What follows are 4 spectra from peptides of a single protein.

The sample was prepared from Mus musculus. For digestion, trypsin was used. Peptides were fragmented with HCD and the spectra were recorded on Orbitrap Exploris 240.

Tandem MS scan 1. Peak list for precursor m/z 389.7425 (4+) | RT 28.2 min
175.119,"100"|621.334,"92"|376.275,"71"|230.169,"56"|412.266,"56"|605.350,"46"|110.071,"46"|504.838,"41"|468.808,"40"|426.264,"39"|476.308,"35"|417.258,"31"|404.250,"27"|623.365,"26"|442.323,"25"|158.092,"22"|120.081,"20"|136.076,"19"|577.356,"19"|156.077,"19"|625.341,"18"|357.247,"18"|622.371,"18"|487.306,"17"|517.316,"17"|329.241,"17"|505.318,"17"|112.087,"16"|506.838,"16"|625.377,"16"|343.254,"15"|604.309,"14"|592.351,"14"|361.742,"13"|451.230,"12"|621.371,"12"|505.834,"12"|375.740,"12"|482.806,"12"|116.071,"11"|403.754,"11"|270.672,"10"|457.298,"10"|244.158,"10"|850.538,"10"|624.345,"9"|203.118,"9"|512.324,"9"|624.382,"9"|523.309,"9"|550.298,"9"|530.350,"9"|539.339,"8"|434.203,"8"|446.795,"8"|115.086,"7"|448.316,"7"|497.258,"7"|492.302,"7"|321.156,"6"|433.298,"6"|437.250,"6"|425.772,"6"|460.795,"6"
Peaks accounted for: 376.28 (y1 +K(tmt)) | 505.32 (y2 +E) | 592.35 (y3 +S) | 270.67 (b4++) | 375.74 (b6++ +PL) | 426.26 (b7++ +T) | 482.81 (b8++ +L) | 487.31 (y2-H2O) | 244.16 (y2-H2O++) | 523.31 (b4-NH3) | 417.26 (b7-H2O++) | 517.32 (b9-H2O++) | 112.09 (R-NH3 immonium) | 230.17 (intact tag)
Candidates:
1. RLNRPLTLSEK(tmt): near certain

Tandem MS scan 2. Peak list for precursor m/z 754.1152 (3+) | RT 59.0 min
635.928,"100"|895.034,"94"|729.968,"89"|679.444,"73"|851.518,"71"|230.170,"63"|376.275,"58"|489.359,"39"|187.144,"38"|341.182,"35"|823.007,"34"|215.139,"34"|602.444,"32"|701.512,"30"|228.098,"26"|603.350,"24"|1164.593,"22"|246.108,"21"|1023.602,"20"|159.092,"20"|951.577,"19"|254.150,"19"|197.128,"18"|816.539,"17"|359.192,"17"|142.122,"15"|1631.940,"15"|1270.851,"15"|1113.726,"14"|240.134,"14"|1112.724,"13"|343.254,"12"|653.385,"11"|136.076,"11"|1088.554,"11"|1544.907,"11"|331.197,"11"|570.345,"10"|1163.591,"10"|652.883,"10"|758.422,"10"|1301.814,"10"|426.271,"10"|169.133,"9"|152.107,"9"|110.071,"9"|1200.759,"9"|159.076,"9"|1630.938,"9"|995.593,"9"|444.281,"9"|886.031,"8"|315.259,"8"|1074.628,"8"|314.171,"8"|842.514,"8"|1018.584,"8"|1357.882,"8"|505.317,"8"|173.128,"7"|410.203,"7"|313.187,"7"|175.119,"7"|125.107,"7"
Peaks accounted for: 376.28 (y1 +K(tmt)) | 489.36 (y2 +L) | 602.44 (y3 +I) | 701.51 (y4 +V) | 816.54 (y5 +D) | 1270.85 (y7 +PK(tmt)) | 635.93 (y7++) | 1357.88 (y8 +S) | 679.44 (y8++) | 729.97 (y9++ +T) | 823.01 (y10++ +W) | 851.52 (y11++ +G) | 895.03 (y12++ +S) | 951.58 (y13++ +L) | 1023.60 (y15++ +GS) | 215.14 (b2 +LT) | 359.19 (b4 +GS) | 842.51 (y11-H2O++) | 886.03 (y12-H2O++) | 197.13 (b2-H2O) | 254.15 (b3-H2O) | 341.18 (b4-H2O) | 187.14 (a2) | 331.20 (a4) | 159.08 (internal TG) | 228.10 (internal TGS-H2O) | 246.11 (internal TGS) | 570.35 (internal PK(tmt)D) | 159.09 (W immonium) | 230.17 (intact tag)
Candidates:
1. LTGSLSGWTSPK(tmt)DVILK(tmt): near certain

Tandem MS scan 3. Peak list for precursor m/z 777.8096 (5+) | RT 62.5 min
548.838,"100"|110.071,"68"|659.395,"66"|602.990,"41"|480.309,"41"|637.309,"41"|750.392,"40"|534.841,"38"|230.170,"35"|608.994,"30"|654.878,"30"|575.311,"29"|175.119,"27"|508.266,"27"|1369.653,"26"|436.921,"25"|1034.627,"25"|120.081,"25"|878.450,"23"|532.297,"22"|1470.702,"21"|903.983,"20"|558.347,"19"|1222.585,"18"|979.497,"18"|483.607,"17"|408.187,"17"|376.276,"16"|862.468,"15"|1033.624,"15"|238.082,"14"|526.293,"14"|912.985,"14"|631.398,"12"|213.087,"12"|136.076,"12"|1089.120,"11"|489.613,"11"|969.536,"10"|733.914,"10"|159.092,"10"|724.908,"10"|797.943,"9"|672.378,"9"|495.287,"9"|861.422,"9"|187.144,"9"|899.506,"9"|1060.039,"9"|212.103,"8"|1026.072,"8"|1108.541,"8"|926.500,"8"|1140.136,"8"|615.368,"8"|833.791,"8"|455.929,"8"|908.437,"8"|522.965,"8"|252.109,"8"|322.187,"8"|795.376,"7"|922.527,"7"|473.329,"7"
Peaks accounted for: 175.12 (y1 +R) | 322.19 (y2 +F) | 508.27 (y3 +W) | 637.31 (y4 +E) | 750.39 (y5 +I) | 878.45 (y6 +Q) | 979.50 (y7 +T) | 1108.54 (y8 +E) | 1222.59 (y9 +N) | 1369.65 (y10 +F) | 1470.70 (y11 +T) | 480.31 (b4++) | 548.84 (b5++ +H) | 654.88 (b7++ +PN(deam)) | 436.92 (b7+++) | 455.93 (b8+++ +G) | 733.91 (b9++ +T) | 489.61 (b9+++) | 797.94 (b10++ +Q) | 532.30 (b10+++) | 862.47 (b11++ +E) | 575.31 (b11+++) | 912.99 (b12++ +T) | 608.99 (b12+++) | 969.54 (b13++ +I) | 1026.07 (b14++ +L) | 926.50 (b20+++) | 795.38 (y12-H2O++) | 724.91 (b9-H2O++) | 903.98 (b12-H2O++) | 213.09 (internal PN(deam)) | 252.11 (internal NH) | 110.07 (H immonium) | 120.08 (F immonium) | 159.09 (W immonium) | 230.17 (intact tag)
Candidates:
1. (tmt)-C(cam)VIK(tmt)HPN(deam)GTQETILLNHTFNETQIEWFR: near certain

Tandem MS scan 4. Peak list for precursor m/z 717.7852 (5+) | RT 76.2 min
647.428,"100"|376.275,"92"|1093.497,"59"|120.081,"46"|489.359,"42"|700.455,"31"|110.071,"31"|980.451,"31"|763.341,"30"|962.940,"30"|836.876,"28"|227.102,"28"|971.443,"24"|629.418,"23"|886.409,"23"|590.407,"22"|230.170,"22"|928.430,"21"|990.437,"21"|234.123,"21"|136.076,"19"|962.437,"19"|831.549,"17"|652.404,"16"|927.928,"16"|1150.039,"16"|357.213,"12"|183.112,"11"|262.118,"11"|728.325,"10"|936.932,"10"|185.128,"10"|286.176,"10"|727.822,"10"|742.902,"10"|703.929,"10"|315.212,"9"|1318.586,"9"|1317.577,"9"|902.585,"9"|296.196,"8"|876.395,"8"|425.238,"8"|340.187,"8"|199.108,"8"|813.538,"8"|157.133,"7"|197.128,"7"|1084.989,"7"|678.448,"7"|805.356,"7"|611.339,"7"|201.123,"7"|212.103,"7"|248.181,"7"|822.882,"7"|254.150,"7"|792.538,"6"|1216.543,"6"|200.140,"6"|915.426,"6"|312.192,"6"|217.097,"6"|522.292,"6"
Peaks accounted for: 376.28 (y1 +K(tmt)) | 489.36 (y2 +L) | 590.41 (y3 +T) | 647.43 (y4 +G) | 831.55 (y6 +IA) | 902.59 (y7 +A) | 700.46 (y12++) | 262.12 (b2 +NF) | 805.36 (b7) | 876.40 (b8 +A) | 990.44 (b9 +N) | 1216.54 (b11 +PE) | 1317.58 (b12 +T) | 727.82 (b13++ +H) | 763.34 (b14++ +A) | 836.88 (b15++ +F) | 886.41 (b16++ +V) | 936.93 (b17++ +T) | 980.45 (b18++ +S) | 1093.50 (b20++ +PE) | 1150.04 (b21++ +I) | 629.42 (y4-H2O) | 315.21 (y4-H2O++) | 813.54 (y6-H2O) | 927.93 (b17-H2O++) | 971.44 (b18-H2O++) | 1084.99 (b20-NH3++) | 234.12 (a2) | 962.44 (a9) | 157.13 (internal AL-CO) | 183.11 (internal VT-H2O) | 185.13 (internal AL) | 199.11 (internal PE-CO) | 201.12 (internal VT) | 212.10 (internal NP) | 227.10 (internal PE) | 286.18 (internal TAL) | 340.19 (internal PEI) | 357.21 (internal TALA) | 611.34 (internal PEIVTA) | 110.07 (H immonium) | 120.08 (F immonium) | 230.17 (intact tag) | 728.33 (b13++ isotope) | 928.43 (b17-H2O++ isotope) | 1318.59 (b12 isotope)
Candidates:
1. NFTGRNDANPETHAFVTSPEIVTALAIAGTLK(tmt): near certain

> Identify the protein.
Aconitate hydratase, mitochondrial (Aco2, Q99KI0).

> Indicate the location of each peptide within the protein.
RLNRPLTLSEK (58-68), LTGSLSGWTSPKDVILK (234-250), NFTGRNDANPETHAFVTSPEIVTALAIAGTLK (475-506), CVIKHPNGTQETILLNHTFNETQIEWFR (740-767).

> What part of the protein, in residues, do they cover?
Sequence coverage is 11% (88 of 780 residues).